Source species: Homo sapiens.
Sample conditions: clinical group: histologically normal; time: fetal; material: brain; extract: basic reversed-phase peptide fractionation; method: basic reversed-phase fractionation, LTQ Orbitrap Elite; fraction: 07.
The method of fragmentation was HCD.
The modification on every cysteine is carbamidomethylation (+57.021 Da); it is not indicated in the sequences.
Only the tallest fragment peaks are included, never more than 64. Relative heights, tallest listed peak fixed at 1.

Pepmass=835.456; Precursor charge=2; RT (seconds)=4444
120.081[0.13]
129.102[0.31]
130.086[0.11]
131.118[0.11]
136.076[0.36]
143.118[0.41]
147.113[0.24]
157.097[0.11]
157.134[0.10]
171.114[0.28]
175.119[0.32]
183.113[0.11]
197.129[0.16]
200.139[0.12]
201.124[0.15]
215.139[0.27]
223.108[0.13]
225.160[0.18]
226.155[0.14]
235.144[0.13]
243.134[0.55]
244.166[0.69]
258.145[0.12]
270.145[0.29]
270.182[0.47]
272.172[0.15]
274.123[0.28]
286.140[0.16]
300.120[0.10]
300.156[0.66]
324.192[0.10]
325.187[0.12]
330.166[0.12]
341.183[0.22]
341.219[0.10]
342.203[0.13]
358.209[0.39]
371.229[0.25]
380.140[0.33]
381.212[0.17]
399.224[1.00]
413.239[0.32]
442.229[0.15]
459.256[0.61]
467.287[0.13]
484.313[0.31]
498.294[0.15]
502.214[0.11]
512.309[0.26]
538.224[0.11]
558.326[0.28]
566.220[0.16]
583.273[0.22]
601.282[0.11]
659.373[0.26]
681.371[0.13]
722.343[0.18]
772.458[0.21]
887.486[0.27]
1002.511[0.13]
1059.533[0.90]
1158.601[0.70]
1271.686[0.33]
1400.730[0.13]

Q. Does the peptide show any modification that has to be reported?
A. Yes. Reportable: deamidation on Q4.

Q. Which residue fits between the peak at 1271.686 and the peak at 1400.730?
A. The separation is 129.044, consistent with glutamine (Q) with deamidation at residue mass 129.043.

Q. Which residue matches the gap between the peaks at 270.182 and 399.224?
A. It works out to 129.042, which fits glutamine (Q) with deamidation (residue mass 129.043).

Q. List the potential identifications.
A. VGIQ[Deamidated]IVGDDLTVTNPK
Estimated probability: 99%
Runners-up: nothing close

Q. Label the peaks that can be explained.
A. a2 = 129.102; y1-NH3 = 130.086; internal GI-CO = 143.118; y1 = 147.113; b2 = 157.097; internal GI = 171.114; internal TV-H2O = 183.113; internal LT-H2O = 197.129; internal TV = 201.124; internal LT = 215.139; y2-H2O = 226.155; internal IQ[Deamidated] = 243.134; y2 = 244.166; b3 = 270.182; internal GIQ[Deamidated] = 300.156; internal DLT = 330.166; y3-NH3 = 341.183; internal Q[Deamidated]IV = 342.203; y3 = 358.209; a4 = 371.229; b4-H2O = 381.212; b4 = 399.224; internal GIQ[Deamidated]I = 413.239; y4-NH3 = 442.229; y4 = 459.256; a5 = 484.313; b5 = 512.309; y5 = 558.326; y6 = 659.373; y7 = 772.458; y8 = 887.486; y9 = 1002.511; y10 = 1059.533; y11 = 1158.601; y12 = 1271.686; y13 = 1400.730

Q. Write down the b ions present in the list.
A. b2, b3, b4 and b5.

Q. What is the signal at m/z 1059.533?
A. m/z 1059.533 corresponds to y10, i.e. the last 10 residues (GDDLTVTNPK), charge 1+.